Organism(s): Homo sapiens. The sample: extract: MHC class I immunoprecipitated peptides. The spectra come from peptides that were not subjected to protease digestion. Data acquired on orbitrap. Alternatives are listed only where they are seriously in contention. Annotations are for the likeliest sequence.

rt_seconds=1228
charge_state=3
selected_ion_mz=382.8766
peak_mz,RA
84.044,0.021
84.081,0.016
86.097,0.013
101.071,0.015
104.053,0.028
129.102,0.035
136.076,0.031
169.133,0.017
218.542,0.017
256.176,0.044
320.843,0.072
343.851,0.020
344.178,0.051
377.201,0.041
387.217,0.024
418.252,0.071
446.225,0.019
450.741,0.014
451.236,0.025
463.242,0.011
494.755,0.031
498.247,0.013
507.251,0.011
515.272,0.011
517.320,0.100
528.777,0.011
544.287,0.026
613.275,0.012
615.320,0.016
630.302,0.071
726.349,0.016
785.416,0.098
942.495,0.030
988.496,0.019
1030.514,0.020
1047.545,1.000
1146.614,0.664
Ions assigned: no ion series assigned
Match: not identified
Neutral mass: 1145.608 Da